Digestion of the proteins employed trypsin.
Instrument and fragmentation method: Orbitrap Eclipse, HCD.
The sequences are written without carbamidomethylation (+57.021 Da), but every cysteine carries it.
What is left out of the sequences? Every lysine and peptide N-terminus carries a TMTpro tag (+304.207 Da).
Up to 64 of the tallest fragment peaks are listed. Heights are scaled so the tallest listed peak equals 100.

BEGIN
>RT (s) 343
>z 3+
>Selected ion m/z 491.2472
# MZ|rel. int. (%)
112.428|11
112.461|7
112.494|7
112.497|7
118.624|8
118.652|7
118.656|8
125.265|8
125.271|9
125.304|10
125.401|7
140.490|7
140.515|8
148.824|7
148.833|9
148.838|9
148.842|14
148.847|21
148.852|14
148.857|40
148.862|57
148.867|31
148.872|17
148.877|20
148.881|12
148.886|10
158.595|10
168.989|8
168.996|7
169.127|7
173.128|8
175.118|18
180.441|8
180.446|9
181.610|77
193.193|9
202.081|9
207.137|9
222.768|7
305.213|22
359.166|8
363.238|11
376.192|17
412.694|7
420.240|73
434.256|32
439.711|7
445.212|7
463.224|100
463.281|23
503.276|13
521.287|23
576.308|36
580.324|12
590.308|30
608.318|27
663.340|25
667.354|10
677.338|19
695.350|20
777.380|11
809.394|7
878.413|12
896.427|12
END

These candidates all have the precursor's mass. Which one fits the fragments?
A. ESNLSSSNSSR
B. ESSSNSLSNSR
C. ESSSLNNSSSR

Pick B, ESSSNSLSNSR. Counting the matched b and y ions gives 4 for A, 12 for B and 6 for C.

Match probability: 0.99
Fragment annotation:
y1	175.118
intact tag	305.213
y3-17	359.166
y3	376.192
b1	434.256
y4-18	445.212
y4	463.224
b2-18	503.276
b2	521.287
y5	576.308
a3	580.324
b3-18	590.308
b3	608.318
y6	663.340
a4	667.354
b4-18	677.338
b4	695.350
y7	777.380
b5	809.394
b6-18	878.413
b6	896.427